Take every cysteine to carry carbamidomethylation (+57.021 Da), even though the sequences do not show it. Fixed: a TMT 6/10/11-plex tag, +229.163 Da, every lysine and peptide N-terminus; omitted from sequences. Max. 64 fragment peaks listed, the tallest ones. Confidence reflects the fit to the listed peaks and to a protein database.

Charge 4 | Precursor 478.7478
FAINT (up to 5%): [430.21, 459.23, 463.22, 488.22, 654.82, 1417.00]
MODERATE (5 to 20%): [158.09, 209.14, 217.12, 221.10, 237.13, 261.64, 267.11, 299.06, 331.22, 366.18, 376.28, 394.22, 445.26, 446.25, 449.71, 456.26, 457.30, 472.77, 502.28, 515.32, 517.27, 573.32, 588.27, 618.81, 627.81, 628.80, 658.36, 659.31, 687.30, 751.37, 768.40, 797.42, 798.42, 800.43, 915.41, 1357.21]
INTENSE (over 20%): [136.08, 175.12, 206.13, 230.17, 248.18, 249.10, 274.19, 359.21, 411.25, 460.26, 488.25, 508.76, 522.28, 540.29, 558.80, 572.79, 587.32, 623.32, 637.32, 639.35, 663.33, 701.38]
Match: EEVASRDQEVEHVR
Confidence: almost certain, 99%
Other candidates: none close
Mods: only the fixed ones | Calculated monoisotopic mass: 1910.9649 Da | Error: -1.5 ppm | Protein match: Cingulin (CGN, Q9P2M7) | Precursor neutral mass: 1910.962 Da | Residues the ladder does not order: S5-D7
Matched peaks:
mz,ion
175.12,y(1) +R
274.19,y(2) +V
411.25,y(3) +H
206.13,y(3)²⁺
540.29,y(4) +E
639.35,y(5) +V
768.40,y(6) +E
627.81,y(10)²⁺
663.33,y(11)²⁺ +A
359.21,b(1) +E
488.25,b(2) +E
587.32,b(3) +V
658.36,b(4) +A
508.76,b(7)²⁺ +SRD
572.79,b(8)²⁺ +Q
637.32,b(9)²⁺ +E
751.37,b(11)²⁺ +VE
158.09,y(1)-NH3
394.22,y(3)-NH3
522.28,y(4)-H2O
261.64,y(4)-H2O²⁺
618.81,y(10)-H2O²⁺
654.82,y(11)-NH3²⁺
628.80,b(9)-NH3²⁺
331.22,a(1)
460.26,a(2)
209.14,HV-CO internal
237.13,HV internal
249.10,EH-H2O internal
267.11,EH internal
366.18,VEH internal
430.21,ASRD internal
230.17,intact tag

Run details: The sample material stems from Homo sapiens. The sample was digested using trypsin. Fragmentation was carried out by HCD, with Q Exactive as the instrument.